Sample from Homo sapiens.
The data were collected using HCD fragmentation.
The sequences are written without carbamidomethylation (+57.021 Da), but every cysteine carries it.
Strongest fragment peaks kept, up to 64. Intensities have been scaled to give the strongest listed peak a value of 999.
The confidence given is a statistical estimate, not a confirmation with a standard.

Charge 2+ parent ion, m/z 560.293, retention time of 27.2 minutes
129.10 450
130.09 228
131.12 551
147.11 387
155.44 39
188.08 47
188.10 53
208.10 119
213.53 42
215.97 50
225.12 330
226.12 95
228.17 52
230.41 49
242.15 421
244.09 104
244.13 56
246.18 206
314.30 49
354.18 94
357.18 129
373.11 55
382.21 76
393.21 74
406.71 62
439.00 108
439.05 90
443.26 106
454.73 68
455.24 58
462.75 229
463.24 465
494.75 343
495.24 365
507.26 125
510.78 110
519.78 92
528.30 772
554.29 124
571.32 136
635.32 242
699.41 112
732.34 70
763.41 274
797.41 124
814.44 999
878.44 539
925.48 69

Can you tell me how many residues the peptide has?
The peptide has 9 residues.

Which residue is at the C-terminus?
K = lysine.

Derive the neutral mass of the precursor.
Mass (neutral) 1118.571 Da, computed as (m/z − 1.00728) × 2.

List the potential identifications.
LQDKQNM(+15.99)VK
Assignment confidence: 0.99

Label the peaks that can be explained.
y1-H2O	129.10
y1-NH3	130.09
y1	147.11
b2-NH3	225.12
y2-H2O	228.17
b2	242.15
y2	246.18
b3	357.18
y6^2	382.21
y3	393.21
y4-CH4SO	443.26
y8-H2O^2	494.75
y8-NH3^2	495.24
y4	507.26
prec-CH4SO^2	528.30
y5-CH4SO	571.32
y5	635.32
y6-CH4SO	699.41
y6	763.41
y7-CH4SO	814.44
y7	878.44

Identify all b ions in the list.
b2 and b3.

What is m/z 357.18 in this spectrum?
Ion b3 is the peak at m/z 357.18: the first 3 residues (LQD), charge 1+.